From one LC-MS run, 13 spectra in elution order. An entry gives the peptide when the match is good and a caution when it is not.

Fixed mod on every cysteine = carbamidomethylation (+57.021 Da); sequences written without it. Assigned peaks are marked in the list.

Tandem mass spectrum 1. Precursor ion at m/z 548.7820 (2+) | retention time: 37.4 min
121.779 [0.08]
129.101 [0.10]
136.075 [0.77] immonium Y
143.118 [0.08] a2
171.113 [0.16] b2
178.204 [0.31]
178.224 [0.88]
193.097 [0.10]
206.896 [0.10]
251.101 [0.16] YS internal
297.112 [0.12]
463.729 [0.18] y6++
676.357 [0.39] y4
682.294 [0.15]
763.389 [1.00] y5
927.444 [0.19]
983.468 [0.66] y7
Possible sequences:
1. LGYSQK[GG]MR (confidence 90%)
Neutral mass: 1095.549 Da

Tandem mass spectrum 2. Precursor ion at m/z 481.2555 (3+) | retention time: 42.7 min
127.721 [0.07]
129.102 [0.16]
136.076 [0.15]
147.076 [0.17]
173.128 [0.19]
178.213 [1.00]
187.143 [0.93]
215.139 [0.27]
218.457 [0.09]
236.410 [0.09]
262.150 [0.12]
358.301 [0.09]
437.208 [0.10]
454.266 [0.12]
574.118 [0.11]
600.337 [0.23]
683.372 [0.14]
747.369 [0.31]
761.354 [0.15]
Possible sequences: none found
Neutral mass: 1440.745 Da

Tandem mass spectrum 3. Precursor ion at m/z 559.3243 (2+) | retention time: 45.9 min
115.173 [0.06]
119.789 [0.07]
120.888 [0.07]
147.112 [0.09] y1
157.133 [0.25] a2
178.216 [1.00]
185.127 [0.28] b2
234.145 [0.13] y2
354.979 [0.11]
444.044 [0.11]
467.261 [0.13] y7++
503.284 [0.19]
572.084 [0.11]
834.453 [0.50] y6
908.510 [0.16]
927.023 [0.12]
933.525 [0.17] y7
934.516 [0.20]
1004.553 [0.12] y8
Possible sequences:
1. LAVNK[GG]MISK (confidence 90%)
Neutral mass: 1116.634 Da

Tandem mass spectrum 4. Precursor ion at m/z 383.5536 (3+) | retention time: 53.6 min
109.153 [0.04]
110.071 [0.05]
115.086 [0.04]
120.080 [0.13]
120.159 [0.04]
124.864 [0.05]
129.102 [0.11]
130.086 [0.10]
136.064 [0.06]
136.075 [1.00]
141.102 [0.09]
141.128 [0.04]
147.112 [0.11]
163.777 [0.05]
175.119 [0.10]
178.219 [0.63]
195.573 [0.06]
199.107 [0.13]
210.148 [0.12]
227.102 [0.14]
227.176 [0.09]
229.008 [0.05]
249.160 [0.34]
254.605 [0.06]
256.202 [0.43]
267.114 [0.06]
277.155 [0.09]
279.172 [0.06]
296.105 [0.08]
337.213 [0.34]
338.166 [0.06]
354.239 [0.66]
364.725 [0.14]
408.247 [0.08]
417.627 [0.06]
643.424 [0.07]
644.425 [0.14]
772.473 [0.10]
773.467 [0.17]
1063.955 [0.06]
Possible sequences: unknown
Neutral mass: 1147.639 Da

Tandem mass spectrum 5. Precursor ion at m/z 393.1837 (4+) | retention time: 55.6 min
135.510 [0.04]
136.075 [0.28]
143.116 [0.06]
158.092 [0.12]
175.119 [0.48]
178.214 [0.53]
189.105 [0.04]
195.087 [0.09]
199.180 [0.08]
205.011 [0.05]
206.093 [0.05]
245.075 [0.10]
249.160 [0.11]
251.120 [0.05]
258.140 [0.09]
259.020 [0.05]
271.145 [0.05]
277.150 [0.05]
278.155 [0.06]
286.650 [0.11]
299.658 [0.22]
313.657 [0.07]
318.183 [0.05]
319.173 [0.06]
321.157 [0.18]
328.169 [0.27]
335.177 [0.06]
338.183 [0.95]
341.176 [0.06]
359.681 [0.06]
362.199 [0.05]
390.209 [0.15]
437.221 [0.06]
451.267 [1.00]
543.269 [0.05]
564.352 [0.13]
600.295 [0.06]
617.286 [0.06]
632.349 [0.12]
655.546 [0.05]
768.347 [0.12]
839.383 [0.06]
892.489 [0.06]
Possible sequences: no peptide assigned
Neutral mass: 1568.706 Da

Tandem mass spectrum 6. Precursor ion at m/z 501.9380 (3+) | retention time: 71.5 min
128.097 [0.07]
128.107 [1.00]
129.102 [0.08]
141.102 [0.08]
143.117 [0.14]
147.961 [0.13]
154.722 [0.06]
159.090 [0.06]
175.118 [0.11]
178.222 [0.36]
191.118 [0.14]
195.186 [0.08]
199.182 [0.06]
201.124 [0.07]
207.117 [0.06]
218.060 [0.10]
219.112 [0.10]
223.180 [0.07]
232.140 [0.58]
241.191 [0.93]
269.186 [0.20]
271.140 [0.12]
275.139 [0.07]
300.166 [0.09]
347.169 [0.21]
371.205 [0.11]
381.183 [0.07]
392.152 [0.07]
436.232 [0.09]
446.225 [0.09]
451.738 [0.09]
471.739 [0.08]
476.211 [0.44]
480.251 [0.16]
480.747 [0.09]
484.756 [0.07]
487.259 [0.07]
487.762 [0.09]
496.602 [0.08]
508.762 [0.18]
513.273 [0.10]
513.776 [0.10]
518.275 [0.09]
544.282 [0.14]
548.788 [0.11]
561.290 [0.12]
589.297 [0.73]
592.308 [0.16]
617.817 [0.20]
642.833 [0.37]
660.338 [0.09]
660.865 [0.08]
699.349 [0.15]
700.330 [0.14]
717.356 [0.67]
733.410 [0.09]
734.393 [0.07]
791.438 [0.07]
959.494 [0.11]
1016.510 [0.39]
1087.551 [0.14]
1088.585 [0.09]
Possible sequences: no confident match
Neutral mass: 1502.792 Da

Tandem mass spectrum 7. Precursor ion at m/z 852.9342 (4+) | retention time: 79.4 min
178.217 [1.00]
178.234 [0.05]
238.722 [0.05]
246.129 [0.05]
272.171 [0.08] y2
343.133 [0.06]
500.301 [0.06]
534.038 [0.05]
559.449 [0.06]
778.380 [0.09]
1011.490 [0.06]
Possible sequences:
1. VDYIIIKPLPGYSCDM[Oxidation]KSSFSK[GG]YWKPR (confidence 20%)
2. VDYIIIKPLPGYSCDM[Oxidation]K[GG]SSFSKYWKPR (confidence 15%)
3. VDYIIIK[GG]PLPGYSCDM[Oxidation]KSSFSKYWKPR (confidence 10%)
4. VDYIIIKPLPGYSCDM[Oxidation]KSSFSKYWK[GG]PR (confidence 10%)
Neutral mass: 3407.708 Da

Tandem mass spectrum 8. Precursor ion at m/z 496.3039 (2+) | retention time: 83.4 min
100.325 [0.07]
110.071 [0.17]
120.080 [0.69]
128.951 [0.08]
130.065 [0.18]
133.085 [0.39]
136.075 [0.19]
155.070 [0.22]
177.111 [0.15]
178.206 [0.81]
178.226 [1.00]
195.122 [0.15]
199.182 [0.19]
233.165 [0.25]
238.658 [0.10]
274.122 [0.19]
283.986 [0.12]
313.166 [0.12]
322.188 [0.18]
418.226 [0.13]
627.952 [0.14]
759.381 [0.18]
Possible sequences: not identified
Neutral mass: 990.593 Da

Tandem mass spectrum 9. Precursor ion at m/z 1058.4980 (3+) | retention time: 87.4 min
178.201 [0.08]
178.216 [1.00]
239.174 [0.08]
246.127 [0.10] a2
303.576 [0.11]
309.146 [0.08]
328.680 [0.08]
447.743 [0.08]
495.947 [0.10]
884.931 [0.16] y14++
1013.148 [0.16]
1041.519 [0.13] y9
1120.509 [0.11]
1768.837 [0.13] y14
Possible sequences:
1. CIVDEAMLTGESVPQMK[GG]EPIEDLSPDR (confidence 60%)
Neutral mass: 3172.472 Da

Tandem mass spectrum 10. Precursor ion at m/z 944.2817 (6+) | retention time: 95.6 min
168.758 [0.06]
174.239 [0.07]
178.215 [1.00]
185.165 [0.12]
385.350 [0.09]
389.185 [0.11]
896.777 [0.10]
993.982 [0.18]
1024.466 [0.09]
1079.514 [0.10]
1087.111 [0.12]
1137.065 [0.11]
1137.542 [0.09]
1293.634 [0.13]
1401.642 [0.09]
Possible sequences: unidentified
Neutral mass: 5659.647 Da

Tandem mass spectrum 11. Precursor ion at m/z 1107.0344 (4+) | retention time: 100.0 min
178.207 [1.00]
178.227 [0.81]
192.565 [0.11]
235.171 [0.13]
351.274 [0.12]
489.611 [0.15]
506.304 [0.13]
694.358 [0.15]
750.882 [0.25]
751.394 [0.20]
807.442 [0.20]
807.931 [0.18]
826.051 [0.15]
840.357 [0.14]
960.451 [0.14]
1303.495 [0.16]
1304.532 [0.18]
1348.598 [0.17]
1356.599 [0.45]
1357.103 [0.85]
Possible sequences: unidentified
Neutral mass: 4424.108 Da

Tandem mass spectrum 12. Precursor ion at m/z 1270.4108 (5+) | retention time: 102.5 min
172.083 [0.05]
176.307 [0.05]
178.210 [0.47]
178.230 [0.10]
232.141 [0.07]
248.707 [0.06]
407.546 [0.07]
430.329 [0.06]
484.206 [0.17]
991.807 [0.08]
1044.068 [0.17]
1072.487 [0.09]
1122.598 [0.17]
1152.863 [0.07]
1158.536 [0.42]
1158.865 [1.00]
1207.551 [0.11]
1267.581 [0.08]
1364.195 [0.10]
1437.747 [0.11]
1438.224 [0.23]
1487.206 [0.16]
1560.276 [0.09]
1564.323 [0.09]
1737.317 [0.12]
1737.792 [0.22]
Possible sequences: none found
Neutral mass: 6347.018 Da

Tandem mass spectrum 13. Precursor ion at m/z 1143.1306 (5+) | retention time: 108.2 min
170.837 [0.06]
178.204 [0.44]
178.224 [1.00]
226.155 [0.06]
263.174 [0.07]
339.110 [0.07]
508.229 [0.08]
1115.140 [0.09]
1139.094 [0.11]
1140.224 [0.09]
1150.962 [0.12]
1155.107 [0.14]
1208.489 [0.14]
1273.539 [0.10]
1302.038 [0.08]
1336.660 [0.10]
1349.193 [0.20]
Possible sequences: unassigned
Neutral mass: 5710.617 Da

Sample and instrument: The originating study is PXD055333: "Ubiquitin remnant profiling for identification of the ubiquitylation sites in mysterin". The sample comes from Homo sapiens. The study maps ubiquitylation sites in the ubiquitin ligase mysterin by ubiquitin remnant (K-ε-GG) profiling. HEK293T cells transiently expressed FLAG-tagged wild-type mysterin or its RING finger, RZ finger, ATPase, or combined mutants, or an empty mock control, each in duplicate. Recorded for this sample: strain: HEK293T; material: cells; genotype: mysterin RING finger mutant (H4014N) overexpression; extract: K-ε-GG ubiquitin remnant peptide enrichment. The digesting enzyme was trypsin. Spectra were recorded on Orbitrap Fusion Lumos using HCD fragmentation.